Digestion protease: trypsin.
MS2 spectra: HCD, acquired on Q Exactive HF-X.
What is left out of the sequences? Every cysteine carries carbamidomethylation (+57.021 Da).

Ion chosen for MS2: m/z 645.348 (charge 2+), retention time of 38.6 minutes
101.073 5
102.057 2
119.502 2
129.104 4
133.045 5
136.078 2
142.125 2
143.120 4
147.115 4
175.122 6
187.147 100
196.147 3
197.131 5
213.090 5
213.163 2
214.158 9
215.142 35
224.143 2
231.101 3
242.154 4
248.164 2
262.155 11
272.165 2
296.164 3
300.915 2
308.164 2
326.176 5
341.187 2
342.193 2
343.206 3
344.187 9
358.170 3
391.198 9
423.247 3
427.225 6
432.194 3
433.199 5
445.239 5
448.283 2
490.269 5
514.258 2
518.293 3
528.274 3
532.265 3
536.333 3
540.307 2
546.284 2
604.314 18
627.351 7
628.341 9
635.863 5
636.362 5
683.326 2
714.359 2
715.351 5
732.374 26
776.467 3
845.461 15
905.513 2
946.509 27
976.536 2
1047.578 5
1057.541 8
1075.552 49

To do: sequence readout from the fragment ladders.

Taking the precursor at m/z 645.348 with its charge of 2+, we get a neutral mass of 1288.681 Da.

Reading the y ions from the C-terminus, with water plus a proton (19.018) as the start:
y1 175.122: +156.104 = R
y2 262.155: +87.033 = S
y3 391.198: +129.043 = E
y4 490.269: +99.071 = V
y5 604.314: +114.045 = N
y6 732.374: +128.060 = Q
y7 845.461: +113.087 = L/I
y8 946.509: +101.048 = T
y9 1075.552: +129.043 = E
Delta mass, final y ion to intact peptide (MH+): 214.14 = a gap consistent with L/I + T

b ladder, starting at 1.007 for a proton, read from the N-terminus:
b2 215.142: +214.135 = a gap consistent with L/I + T
b3 344.187: +129.045 = E
b4 445.239: +101.052 = T

The steps fix {214.135}ETLQNVESR, where a mass stands for residues that they leave open. Any L could be I.

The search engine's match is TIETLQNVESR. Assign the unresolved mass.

Gap 214.135 -> TI (214.132)
The whole peptide comes to 1288.662 Da, against 1288.681 measured.

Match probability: 0.99
Matched peaks: 101.07 -> imm(Q), 102.06 -> imm(E), 175.12 -> y1, 187.15 -> a2, 197.13 -> b2-H2O, 213.09 -> internal ET-H2O, 214.16 -> internal LQ-CO, 215.14 -> b2, 231.10 -> internal ET, 242.15 -> internal LQ, 262.16 -> y2, 326.18 -> b3-H2O, 344.19 -> b3, 391.20 -> y3, 427.23 -> b4-H2O, 445.24 -> b4, 490.27 -> y4, 540.31 -> b5-H2O, 604.31 -> y5, 714.36 -> y6-H2O, 715.35 -> y6-NH3, 732.37 -> y6, 845.46 -> y7, 946.51 -> y8, 1057.54 -> y9-H2O, 1075.55 -> y9